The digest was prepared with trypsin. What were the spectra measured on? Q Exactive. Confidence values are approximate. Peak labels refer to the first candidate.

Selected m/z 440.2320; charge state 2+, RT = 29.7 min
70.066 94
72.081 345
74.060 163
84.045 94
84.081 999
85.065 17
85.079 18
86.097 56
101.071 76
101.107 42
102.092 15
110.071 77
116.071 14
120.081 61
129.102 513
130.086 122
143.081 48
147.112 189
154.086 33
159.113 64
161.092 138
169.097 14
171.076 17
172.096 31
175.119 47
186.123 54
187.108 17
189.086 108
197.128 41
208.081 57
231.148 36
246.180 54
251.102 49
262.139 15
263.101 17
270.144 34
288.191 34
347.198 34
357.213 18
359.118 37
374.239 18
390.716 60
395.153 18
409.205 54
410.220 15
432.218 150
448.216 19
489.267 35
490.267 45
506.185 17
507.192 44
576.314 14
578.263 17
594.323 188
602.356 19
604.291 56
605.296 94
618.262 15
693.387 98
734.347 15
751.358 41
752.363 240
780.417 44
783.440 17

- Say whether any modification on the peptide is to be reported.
  None.

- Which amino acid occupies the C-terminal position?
  K, lysine.

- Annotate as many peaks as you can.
  y1 +K = 147.112, y2 +V = 246.180, y3 +Q = 374.239, y4 +D = 489.267, y5 +D = 604.291, y6 +F = 751.358, y1-H2O = 129.102, y1-NH3 = 130.086, y3-NH3 = 357.213, a1 = 101.107, imm. V = 72.081, imm. Q-NH3 = 84.045, imm. K-NH3 = 84.081, imm. Q = 101.071, imm. F = 120.081

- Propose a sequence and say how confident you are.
  KFDDQVK
How sure: 0.99

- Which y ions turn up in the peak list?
  y1, y2, y3, y4, y5 and y6.

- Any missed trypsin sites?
  The peptide has 1, after K1.

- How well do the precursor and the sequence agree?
  Since the calculated m/z is 440.2322, the error works out to -0.4 ppm.

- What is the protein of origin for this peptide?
  4-hydroxy-3-methylbut-2-en-1-yl diphosphate synthase (flavodoxin) (ispG, A0A9R0U7D7), residues 129 to 135.